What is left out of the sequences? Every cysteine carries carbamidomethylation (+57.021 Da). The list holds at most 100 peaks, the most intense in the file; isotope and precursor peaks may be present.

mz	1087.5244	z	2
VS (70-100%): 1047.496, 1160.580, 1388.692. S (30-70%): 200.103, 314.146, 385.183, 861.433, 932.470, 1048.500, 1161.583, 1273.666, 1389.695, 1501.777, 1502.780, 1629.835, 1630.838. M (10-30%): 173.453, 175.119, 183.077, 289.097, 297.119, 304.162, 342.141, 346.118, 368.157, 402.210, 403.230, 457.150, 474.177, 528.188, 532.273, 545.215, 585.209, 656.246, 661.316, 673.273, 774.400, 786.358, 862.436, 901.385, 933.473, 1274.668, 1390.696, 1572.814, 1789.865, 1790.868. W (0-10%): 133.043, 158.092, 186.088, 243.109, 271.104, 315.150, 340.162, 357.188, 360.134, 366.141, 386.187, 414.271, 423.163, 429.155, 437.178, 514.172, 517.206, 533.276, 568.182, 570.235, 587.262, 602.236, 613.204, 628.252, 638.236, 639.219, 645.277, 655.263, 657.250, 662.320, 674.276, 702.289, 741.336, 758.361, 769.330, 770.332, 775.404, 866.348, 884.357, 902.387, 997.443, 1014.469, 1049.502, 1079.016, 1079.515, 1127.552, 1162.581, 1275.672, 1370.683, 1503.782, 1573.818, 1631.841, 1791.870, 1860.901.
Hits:
#1 AQNACGALDLLDASLEEVER, probability 99%
Modifications: only the fixed ones; Elemental formula: C89H148N26O35S; Monoisotopic mass: 2173.0321 Da; Mass error: +1.0 ppm; Intensity explained: 91%; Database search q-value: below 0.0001; Residues the ladder does not order: A1-Q2
Identified fragments: 133.043 is immonium C(cam) | 158.092 is y1-NH3+ | 175.119 is y1+ | 183.077 is b2-NH3+ | 186.088 is internal NA | 200.103 is b2+ | 243.109 is internal QN | 289.097 is internal ACG | 297.119 is b3-NH3+ | 304.162 is y2+ | 314.146 is b3+ | 315.150 is b3+ isotope | 346.118 is internal NAC | 357.188 is a4+ | 360.134 is internal ACGA | 368.157 is b4-NH3+ | 385.183 is b4+ | 386.187 is b4+ isotope | 403.230 is y3+ | 474.177 is internal QNAC | 528.188 is b5-NH3+ | 532.273 is y4+ | 533.276 is y4+ isotope | 545.215 is b5+ | 585.209 is b6-NH3+ | 602.236 is b6+ | 645.277 is a7+ | 655.263 is b7-H2O+ | 656.246 is b7-NH3+ | 657.250 is b7-NH3+ isotope | 661.316 is y5+ | 662.320 is y5+ isotope | 673.273 is b7+ | 674.276 is b7+ isotope | 758.361 is a8+ | 769.330 is b8-NH3+ | 770.332 is b8-NH3+ isotope | 774.400 is y6+ | 775.404 is y6+ isotope | 786.358 is b8+ | 861.433 is y7+ | 862.436 is y7+ isotope | 884.357 is b9-NH3+ | 901.385 is b9+ | 902.387 is b9+ isotope | 932.470 is y8+ | 933.473 is y8+ isotope | 997.443 is b10-NH3+ | 1014.469 is b10+ | 1047.496 is y9+ | 1048.500 is y9+ isotope | 1049.502 is y9+ 2nd isotope | 1079.016 is p-NH3++ | 1079.515 is p-NH3++ isotope | 1127.552 is b11+ | 1160.580 is y10+ | 1161.583 is y10+ isotope | 1162.581 is y10+ 2nd isotope | 1273.666 is y11+ | 1274.668 is y11+ isotope | 1275.672 is y11+ 2nd isotope | 1370.683 is y12-H2O+ | 1388.692 is y12+ | 1389.695 is y12+ isotope | 1390.696 is y12+ 2nd isotope | 1501.777 is y13+ | 1502.780 is y13+ isotope | 1503.782 is y13+ 2nd isotope | 1572.814 is y14+ | 1573.818 is y14+ isotope | 1629.835 is y15+ | 1630.838 is y15+ isotope | 1631.841 is y15+ 2nd isotope | 1789.865 is y16+ | 1790.868 is y16+ isotope | 1791.870 is y16+ 2nd isotope | 1860.901 is y17+

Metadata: The study's record names Sulfurospirillum multivorans and Sulfurospirillum cavolei NBRC 109482. Proteomics of Sulfurospirillum multivorans and Sulfurospirillum cavolei to study fermentative hydrogen production. Cells were grown on pyruvate alone (fermentation) or pyruvate with fumarate as electron acceptor (respiration), and their proteomes were compared to identify the hydrogenase and enzymes involved in fermentation. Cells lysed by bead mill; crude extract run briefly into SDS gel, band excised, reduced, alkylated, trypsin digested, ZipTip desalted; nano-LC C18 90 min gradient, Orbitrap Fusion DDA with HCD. The protease here was trypsin. The instrument was Orbitrap Fusion, and the fragmentation method was HCD.